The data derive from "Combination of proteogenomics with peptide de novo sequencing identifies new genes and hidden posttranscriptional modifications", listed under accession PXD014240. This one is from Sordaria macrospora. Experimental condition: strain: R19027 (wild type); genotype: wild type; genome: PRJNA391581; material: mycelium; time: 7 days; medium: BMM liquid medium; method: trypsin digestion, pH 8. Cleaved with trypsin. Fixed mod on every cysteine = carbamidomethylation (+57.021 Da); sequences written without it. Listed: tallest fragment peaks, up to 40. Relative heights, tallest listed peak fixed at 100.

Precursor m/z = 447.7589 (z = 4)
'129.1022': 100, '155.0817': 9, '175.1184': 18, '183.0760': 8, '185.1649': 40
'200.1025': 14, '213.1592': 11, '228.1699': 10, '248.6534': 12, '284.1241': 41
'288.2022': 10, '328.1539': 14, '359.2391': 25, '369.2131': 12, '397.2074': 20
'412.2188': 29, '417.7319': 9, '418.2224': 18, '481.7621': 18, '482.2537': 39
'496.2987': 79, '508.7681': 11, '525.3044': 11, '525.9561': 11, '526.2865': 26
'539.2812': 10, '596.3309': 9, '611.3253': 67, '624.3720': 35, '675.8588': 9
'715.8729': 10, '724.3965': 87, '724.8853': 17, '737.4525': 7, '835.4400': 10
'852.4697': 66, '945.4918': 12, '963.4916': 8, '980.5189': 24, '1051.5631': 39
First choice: LVKPGEIAQQIDHAIR
Match confidence: very high, 99%
Modified residues: none; Molecular formula: C79H134N24O23; Precursor error: +0.6 ppm; Intensity explained: 71%; Cleavages seen: 11 of 15; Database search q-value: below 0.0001; From protein: Pyruvate decarboxylase (SMACR_03488, A0A8S8ZJ11); Order taken from the database: L1-V2, K3-P4, G5-E6, Q10-I11
Ions assigned:
496.30  y4
611.33  y5
852.47  y7
284.12  PGE internal
185.16  a2
1051.56  y9
482.25  y8-NH3++
624.37  b6
412.22  KPGE internal
526.29  y9++
359.24  y3
980.52  y8
397.21  PGEI internal
418.22  y7-NH3++
481.76  y8-H2O++
175.12  y1
200.10  AQ internal
248.65  y4++
525.96  y14+++
213.16  b2
288.20  y2
228.17  VK internal
715.87  y13-NH3++
835.44  y7-NH3
155.08  PG internal
417.73  y7-H2O++
675.86  y12++
963.49  y8-NH3
737.45  b7